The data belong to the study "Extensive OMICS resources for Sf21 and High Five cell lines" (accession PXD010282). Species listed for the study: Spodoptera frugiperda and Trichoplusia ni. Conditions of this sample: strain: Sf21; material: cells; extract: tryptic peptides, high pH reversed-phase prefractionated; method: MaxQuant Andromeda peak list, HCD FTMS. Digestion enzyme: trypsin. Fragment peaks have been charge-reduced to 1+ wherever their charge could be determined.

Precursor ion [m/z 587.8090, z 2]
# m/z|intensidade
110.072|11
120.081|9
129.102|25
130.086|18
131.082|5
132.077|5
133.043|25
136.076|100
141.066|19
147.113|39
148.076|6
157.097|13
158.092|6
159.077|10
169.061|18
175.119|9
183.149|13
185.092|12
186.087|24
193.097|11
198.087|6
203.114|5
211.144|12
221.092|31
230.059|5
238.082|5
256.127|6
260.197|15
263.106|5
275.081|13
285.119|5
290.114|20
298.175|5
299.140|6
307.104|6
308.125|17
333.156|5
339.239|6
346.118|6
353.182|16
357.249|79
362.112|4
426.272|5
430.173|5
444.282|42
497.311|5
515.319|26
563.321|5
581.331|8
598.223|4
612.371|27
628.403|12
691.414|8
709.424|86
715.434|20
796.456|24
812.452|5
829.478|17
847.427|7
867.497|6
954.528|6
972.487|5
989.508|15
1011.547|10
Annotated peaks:
147.11 → y1+
260.20 → y2+
357.25 → y3+
444.28 → y4+
515.32 → y5+
612.37 → y6+
709.42 → y7+
796.46 → y8+
867.50 → y9+
954.53 → y10+
1011.55 → y11+
221.09 → b2+
308.13 → b3+
129.10 → y1-H2O+
130.09 → y1-NH3+
339.24 → y3-H2O+
426.27 → y4-H2O+
497.31 → y5-H2O+
298.18 → y6-NH3++
691.41 → y7-H2O+
290.11 → b3-H2O+
193.10 → a2+
131.08 → int. SA-CO
141.07 → int. SA-H2O
157.10 → int. SP-CO
159.08 → int. SA
183.15 → int. PL-CO
185.09 → int. SP
211.14 → int. PL
256.13 → int. ASP
353.18 → int. ASPP
563.32 → int. PPASPL
136.08 → imm Y
Top hit: YGSASPPASPLK 99%
Molecular formula: C53H83N13O17
Calculated mass: 1173.6030 Da
Matched intensity: 72%
Precursor neutral mass: 1173.603 Da
Residues whose order the peaks leave open: none